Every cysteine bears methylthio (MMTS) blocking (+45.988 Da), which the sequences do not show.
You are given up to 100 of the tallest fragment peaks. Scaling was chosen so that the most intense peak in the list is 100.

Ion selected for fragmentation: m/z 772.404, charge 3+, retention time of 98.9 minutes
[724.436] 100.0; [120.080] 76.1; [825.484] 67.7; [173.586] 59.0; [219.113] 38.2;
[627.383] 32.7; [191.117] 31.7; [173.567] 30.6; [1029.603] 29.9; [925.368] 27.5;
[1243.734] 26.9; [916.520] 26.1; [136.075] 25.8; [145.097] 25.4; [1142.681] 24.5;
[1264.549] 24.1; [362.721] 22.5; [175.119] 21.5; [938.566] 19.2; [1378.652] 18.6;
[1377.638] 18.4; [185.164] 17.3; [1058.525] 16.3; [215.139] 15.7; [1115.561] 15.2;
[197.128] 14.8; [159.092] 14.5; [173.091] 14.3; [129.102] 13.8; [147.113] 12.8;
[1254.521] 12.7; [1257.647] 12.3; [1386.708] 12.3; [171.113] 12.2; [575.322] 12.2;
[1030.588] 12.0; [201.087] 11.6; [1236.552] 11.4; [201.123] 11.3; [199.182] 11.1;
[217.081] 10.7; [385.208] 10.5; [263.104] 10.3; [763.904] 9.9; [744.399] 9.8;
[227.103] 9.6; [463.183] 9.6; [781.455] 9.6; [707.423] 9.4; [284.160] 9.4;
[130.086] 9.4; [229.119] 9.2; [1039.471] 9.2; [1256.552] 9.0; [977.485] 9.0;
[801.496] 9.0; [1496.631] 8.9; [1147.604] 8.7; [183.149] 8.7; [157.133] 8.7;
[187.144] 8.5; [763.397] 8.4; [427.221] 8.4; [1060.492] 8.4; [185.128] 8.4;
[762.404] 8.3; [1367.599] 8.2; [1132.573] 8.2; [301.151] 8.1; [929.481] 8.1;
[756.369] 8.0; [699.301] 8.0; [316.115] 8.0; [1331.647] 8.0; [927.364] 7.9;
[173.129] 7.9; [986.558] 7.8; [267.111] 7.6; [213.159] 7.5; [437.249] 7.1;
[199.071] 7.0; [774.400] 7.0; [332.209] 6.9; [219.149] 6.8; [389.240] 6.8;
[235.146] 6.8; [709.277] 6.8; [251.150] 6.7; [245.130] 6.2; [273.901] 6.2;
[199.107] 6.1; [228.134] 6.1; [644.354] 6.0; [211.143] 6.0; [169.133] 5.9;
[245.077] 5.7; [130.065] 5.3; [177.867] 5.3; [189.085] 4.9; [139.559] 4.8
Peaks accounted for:
- y1 +R, 175.12
- y5, 627.38
- y6 +P, 724.44
- y6++, 362.72
- y7 +T, 825.48
- y8 +I, 938.57
- y12, 1386.71
- b2 +AF, 219.11
- b8, 929.48
- b9 +E, 1058.53
- b10 +G, 1115.56
- b11 +C, 1264.55
- b12 +L, 1377.64
- a2, 191.12
- a11, 1236.55
- F immonium, 120.08
- b12 isotope, 1378.65
ID: AFVFDVLHEGCLITPPELLR (firm)
Modified residues: only the fixed ones | Elemental formula: C107H167N25O28S2 | Theoretical neutral mass: 2314.1854 Da | Intensity explained: 36% | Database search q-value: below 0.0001 | Stretches of unproven order: A1-F2, V3-H8, P16-L19

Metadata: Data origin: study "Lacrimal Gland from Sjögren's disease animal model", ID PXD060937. Material from Mus musculus was analysed. Recorded for this sample: material: lacrimal gland; strain: NOR/LtJ (NOD-derived); health: Sjögren's disease model (dry eye); time: 38 weeks of age; extract: urea lysate, S-Trap tryptic digest. Proteins were subjected to digestion with trypsin. How were the spectra acquired? On Orbitrap Fusion ETD, using HCD.